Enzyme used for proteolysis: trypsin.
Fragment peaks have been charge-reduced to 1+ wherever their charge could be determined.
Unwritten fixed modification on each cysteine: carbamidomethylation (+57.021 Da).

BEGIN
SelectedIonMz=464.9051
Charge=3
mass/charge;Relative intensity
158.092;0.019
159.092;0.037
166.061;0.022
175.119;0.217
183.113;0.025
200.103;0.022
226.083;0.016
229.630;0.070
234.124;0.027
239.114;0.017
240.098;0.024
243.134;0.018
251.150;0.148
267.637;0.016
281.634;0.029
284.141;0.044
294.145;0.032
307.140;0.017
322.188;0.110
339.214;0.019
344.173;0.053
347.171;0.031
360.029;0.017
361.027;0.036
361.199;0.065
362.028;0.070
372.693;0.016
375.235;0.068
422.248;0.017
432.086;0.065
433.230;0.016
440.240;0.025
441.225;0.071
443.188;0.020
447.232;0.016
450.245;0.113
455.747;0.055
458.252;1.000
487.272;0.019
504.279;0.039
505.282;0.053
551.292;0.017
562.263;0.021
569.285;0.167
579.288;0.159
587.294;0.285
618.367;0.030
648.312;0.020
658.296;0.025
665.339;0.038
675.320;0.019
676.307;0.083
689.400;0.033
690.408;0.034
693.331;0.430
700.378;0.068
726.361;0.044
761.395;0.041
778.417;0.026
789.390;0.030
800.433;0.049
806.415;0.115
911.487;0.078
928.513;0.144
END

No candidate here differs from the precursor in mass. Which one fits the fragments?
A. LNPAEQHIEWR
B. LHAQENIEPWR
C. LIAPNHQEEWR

It is B, LHAQENIEPWR. Matched b and y ions: 2 for A, 13 for B and 2 for C.

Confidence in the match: 99%
Assignments: y(3) (458.252), b(6) (693.331), y(4) (587.294), y(1) (175.119), y(4)-H2O (569.285), b(5) (579.288), b(2) (251.150), b(7) (806.415), b(4) (450.245), b(3) (322.188), b(6)-NH3 (676.307), y(3)-NH3 (441.225), y(3)++ (229.630), y(5) (700.378), y(2) (361.199), y(2)-NH3 (344.173), int(PW) (284.141), a(6) (665.339), imm W (159.092), b(6)++ (347.171), b(7)-NH3 (789.390), b(5)-NH3++ (281.634), a(7) (778.417), y(3)-H2O (440.240), int(AQ) (200.103), b(5)-NH3 (562.263), int(AQEN) (443.188), b(6)-H2O (675.320), y(1)-NH3 (158.092), int(IE) (243.134), a(4) (422.248), a(5) (551.292)